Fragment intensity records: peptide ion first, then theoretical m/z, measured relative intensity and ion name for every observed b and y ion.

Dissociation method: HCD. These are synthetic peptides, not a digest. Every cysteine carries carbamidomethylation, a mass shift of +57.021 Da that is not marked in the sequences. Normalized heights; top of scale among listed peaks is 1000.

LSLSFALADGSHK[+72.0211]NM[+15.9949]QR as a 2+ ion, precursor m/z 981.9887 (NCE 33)
```
m=175.119 h=1000 = y1
m=201.123 h=273 = b2
m=564.256 h=257 = y4
m=700.364 h=301 = b13²⁺
m=918.493 h=954 = b9
m=1045.484 h=617 = y8
m=1160.511 h=625 = y9
m=1231.548 h=877 = y10
m=1344.632 h=525 = y11
m=1415.670 h=376 = y12
```

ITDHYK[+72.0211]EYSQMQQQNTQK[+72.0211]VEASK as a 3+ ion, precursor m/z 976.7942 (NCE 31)
```
m=147.113 h=120 = y1
m=234.145 h=247 = y2
m=305.182 h=332 = y3
m=431.237 h=104 = y7²⁺
m=434.225 h=385 = y4
m=467.225 h=92 = b4
m=480.227 h=61 = b7²⁺
m=533.293 h=608 = y5
m=561.759 h=28 = b8²⁺
m=630.288 h=341 = b5
m=666.841 h=93 = y11²⁺
m=733.409 h=300 = y6
m=830.404 h=117 = b6
m=861.468 h=31 = y7
m=959.447 h=1000 = b7
m=962.515 h=13 = y8
m=1076.558 h=56 = y9
m=1122.510 h=35 = b8
m=1198.545 h=71 = b18²⁺
m=1204.617 h=120 = y10
m=1332.675 h=94 = y11
m=1337.601 h=82 = b10
m=1357.622 h=119 = y21²⁺
m=1460.734 h=22 = y12
m=1468.641 h=183 = b11
m=1596.700 h=45 = b12
```

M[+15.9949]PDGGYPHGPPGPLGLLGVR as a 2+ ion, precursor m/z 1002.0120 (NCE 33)
```
m=175.119 h=262 = y1
m=245.095 h=63 = b2
m=331.209 h=96 = y3
m=444.293 h=52 = y4
m=474.165 h=65 = b5
m=538.335 h=154 = y11²⁺
m=566.846 h=69 = y12²⁺
m=635.375 h=103 = y13²⁺
m=637.229 h=164 = b6
m=683.901 h=309 = y14²⁺
m=822.454 h=244 = y17²⁺
m=824.535 h=89 = y8
m=871.340 h=73 = b8
m=879.968 h=76 = y18²⁺
m=881.557 h=71 = y9
m=928.362 h=80 = b9
m=928.494 h=93 = y19²⁺
m=978.609 h=260 = y10
m=1075.662 h=910 = y11
m=1132.684 h=1000 = y12
m=1269.743 h=189 = y13
m=1366.795 h=850 = y14
m=1643.902 h=56 = y17
```